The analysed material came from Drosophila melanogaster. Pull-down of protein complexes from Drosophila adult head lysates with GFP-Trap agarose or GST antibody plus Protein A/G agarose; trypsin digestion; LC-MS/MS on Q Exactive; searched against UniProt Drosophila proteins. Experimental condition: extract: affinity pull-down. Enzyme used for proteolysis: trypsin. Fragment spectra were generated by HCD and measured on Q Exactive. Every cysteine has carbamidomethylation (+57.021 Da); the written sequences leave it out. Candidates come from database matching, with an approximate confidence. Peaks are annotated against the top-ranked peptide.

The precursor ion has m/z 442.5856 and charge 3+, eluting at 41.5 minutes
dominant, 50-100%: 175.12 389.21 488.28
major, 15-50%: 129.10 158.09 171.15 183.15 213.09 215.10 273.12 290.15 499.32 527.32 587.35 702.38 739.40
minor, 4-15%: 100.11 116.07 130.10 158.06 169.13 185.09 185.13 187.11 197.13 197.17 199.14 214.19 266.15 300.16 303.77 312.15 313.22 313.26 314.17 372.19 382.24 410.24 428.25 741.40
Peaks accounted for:
158.09	y1-NH3
169.13	int. VP-CO
171.15	int. VV-CO
175.12	y1
185.09	int. PD-CO
185.13	int. IA
187.11	int. DV-CO
197.13	int. VP
199.14	int. VV
213.09	int. PD
214.19	a2
215.10	int. DV
273.12	y2-NH3
290.15	y2
300.16	int. IAD
312.15	int. DVP
313.22	b3
372.19	y3-NH3
389.21	y3
410.24	b4-H2O
428.25	b4
488.28	y4
499.32	a5
527.32	b5
587.35	y5
702.38	y6
739.40	b7
Best match: KIADVPDVVVDR
How sure: 0.99
Runners-up: -
Mods: none; Chemical formula: C58H100N16O19; Theoretical neutral mass: 1324.7351 Da; Matched intensity: 82%